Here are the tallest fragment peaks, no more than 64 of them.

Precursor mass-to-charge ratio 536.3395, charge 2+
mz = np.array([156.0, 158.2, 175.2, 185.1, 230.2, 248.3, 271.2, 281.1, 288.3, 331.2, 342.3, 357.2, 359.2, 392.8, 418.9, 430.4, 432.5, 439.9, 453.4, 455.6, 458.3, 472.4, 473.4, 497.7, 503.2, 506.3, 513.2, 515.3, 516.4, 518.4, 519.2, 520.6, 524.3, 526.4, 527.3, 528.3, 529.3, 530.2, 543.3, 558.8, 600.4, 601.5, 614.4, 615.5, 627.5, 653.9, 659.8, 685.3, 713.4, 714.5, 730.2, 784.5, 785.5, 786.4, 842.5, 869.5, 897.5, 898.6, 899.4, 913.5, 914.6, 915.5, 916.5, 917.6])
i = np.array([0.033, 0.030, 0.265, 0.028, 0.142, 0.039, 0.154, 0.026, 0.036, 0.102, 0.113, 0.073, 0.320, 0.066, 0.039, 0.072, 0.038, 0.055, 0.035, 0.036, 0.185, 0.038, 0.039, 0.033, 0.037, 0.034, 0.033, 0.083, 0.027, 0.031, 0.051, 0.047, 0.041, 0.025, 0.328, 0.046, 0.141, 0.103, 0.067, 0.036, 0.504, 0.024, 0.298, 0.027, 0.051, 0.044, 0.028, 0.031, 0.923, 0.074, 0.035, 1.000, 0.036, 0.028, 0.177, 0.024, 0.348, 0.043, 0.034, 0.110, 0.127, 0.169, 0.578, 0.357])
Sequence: [TMT6plex]-EVAALALR
Conf.: 98%
Formula: C45[13C]4H87N12[15N]O13; Monoisotopic mass: 1070.6651 Da; Bonds covered: 6 of 7; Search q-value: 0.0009; Organism: Paratrimastix pyriformis; Measured neutral mass: 1070.664 Da; Order not fixed by the main ion series: L5-A6
Identified fragments: 158.2 = y1-NH3, 175.2 = y1, 271.2 = y2-NH3, 288.3 = y2, 331.2 = a1, 342.3 = y3-NH3, 359.2 = y3 or b1, 458.3 = b2, 472.4 = y4, 526.4 = y5-NH3, 527.3 = precursor-H2O++, 529.3 = b3, 543.3 = y5, 600.4 = b4, 601.5 = b4 iso1, 614.4 = y6, 615.5 = y6 iso1, 713.4 = y7, 714.5 = y7 iso1, 784.5 = b6, 785.5 = b6 iso1, 869.5 = a7, 897.5 = b7, 898.6 = b7 iso1

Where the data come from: Sample organism: Paratrimastix pyriformis. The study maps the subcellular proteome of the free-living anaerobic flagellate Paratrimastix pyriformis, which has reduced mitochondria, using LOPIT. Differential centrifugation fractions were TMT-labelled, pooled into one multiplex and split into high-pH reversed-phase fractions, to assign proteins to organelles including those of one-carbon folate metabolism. The sample: material: cells; tmt channels: differential centrifugation subcellular fractions (LOPIT). Cleavage enzyme: trypsin. The peptide ions were fragmented by CID; the mass spectrometer was Orbitrap Fusion. Low-resolution MS/MS; allow 0.5 m/z on fragment masses.